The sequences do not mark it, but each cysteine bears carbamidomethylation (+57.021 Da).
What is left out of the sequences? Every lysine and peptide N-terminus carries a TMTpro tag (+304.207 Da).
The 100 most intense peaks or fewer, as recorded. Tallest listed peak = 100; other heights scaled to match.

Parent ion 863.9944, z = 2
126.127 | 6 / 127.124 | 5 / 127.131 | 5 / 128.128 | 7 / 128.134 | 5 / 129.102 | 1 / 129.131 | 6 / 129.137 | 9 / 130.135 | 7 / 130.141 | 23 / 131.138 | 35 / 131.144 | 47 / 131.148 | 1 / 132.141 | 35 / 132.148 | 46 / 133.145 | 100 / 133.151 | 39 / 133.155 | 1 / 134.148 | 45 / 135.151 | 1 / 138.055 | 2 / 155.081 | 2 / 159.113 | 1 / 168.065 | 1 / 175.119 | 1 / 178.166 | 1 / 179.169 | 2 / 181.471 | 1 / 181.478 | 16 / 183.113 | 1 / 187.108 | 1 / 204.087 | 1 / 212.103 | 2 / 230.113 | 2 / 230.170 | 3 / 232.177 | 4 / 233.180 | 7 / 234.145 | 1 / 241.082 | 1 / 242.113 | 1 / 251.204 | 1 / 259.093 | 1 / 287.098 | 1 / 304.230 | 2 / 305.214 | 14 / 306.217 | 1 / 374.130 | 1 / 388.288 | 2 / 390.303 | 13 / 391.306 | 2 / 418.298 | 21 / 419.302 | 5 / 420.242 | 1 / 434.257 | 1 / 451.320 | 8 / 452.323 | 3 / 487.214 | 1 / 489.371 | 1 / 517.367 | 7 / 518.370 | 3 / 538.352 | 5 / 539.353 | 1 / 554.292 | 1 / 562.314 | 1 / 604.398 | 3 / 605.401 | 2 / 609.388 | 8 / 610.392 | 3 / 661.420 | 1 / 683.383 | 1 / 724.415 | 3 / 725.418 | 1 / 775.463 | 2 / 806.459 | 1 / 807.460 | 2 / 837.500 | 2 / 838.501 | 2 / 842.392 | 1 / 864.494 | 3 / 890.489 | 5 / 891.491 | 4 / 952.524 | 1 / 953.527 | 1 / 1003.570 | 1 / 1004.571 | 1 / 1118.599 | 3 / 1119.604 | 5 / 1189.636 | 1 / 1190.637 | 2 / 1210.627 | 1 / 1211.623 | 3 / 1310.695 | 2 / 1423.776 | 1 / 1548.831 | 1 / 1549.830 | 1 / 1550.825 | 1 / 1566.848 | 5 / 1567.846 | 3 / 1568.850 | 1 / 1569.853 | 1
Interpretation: IVSGNDLDASK
ID confidence: 0.99
Formula: C62[13C]14H129N15[15N]4O25
Monoisotopic mass: 1725.9758 Da
Bond coverage: 10 of 10
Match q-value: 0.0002
Measured neutral mass: 1725.974 Da
Residues whose order the peaks leave open: none
Marked peaks: 126.127 reporter; 127.124 reporter; 127.131 reporter; 128.128 reporter; 128.134 reporter; 129.131 reporter; 129.137 reporter; 130.135 reporter; 130.141 reporter; 131.138 reporter; 131.144 reporter; 131.148 reporter; 132.141 reporter; 132.148 reporter; 133.145 reporter; 133.151 reporter; 133.155 reporter; 134.148 reporter; 135.151 reporter; 159.113 internal-VS-CO; 187.108 internal-VS; 287.098 internal-GND; 305.214 tag ion; 306.217 tag ion M+1; 374.130 internal-SGND; 390.303 a1; 391.306 a1 M+1; 418.298 b1; 419.302 b1 M+1; 451.320 y1; 452.323 y1 M+1; 489.371 a2; 517.367 b2; 518.370 b2 M+1; 538.352 y2; 539.353 y2 M+1; 604.398 b3; 605.401 b3 M+1; 609.388 y3; 610.392 y3 M+1; 661.420 b4; 724.415 y4; 725.418 y4 M+1; 775.463 b5; 837.500 y5; 838.501 y5 M+1; 890.489 b6; 891.491 b6 M+1; 952.524 y6; 953.527 y6 M+1; 1003.570 b7; 1004.571 b7 M+1; 1118.599 b8; 1189.636 b9; 1210.627 y9

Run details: Species listed for the study: Homo sapiens and Mus musculus. Experimental condition: run type: fraction series; material: hippocampus; tmt channels: wild type and Crbn knockout mice (4 each); fraction: 4. The digestion used trypsin. Spectra from Orbitrap Eclipse, fragmentation method HCD.